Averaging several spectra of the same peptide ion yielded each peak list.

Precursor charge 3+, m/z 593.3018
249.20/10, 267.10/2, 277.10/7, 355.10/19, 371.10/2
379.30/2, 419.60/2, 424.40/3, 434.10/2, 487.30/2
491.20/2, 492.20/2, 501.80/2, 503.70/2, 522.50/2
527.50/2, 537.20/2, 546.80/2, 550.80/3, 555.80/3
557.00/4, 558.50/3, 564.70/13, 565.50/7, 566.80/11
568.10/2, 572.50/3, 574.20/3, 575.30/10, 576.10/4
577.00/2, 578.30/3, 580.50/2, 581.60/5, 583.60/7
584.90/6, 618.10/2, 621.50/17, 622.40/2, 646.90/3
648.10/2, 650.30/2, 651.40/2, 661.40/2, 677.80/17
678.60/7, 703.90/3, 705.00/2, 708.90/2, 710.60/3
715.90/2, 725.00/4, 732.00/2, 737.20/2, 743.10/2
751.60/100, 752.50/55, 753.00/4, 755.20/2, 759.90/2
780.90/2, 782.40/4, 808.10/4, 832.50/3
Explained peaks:
* 522.50 = y4
* 564.70 = y9 2+
* 621.50 = y10 2+ +L
* 808.10 = y13 2+ +LFL
* 277.10 = b2 +YL
* 424.40 = b3 +F
* 537.20 = b4 +L
* 249.20 = a2
* 677.80 = y11 2+ or b11 2+
* 751.60 = y12 2+ or y6
Peptide call: YLFLLFDDDNPIHR
Match probability: 99%
Alternatives: none
Formula: C84H120N20O23
Matched intensity: 43%
Taxon: Schizosaccharomyces pombe
Stretches of unproven order: F6-N10, P11-R14

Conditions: The sample analysed here came from Schizosaccharomyces pombe. Which fragmentation method? CID. Fragment masses are of low resolution, good to about 0.5 m/z.